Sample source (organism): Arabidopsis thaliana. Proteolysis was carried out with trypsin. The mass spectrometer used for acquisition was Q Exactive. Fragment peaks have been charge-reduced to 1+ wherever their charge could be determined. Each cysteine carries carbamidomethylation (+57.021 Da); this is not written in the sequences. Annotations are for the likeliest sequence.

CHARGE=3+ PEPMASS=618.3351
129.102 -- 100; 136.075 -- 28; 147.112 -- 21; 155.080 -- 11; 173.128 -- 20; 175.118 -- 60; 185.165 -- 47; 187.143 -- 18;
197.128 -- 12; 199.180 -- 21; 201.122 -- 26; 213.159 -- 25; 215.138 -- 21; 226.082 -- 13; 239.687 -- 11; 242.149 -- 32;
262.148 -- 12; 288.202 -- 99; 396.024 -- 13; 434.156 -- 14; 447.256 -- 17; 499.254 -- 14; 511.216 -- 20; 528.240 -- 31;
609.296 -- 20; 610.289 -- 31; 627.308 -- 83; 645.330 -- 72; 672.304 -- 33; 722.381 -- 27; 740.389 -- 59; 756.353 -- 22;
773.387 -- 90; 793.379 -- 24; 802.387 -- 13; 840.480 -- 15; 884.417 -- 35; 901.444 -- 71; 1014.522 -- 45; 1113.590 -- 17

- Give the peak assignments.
  y1 +R: 175.118
y2 +L: 288.202
y5 +NQD: 645.330
y6 +Q: 773.387
y7 +Q: 901.444
y8 +L: 1014.522
y9 +V: 1113.590
b5: 528.240
b6 +V: 627.308
b7 +I: 740.389
y6-NH3: 756.353
y7-NH3: 884.417
y8-NH3²⁺: 499.254
b5-NH3: 511.216
b6-H2O: 609.296
b7-H2O: 722.381
internal VI-CO: 185.165
internal VI: 213.159
internal LQ: 242.149

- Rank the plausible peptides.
  QAEQAVIVLQQNQDLR
P(correct): 99%
Could also be: none close

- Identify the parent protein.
  Probable starch synthase 4, chloroplastic/amyloplastic (SS4, Q0WVX5), residues 371 to 386; it is shared, with other genes numbering 2.

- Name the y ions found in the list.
  y1, y2, y5, y6, y7, y8 and y9.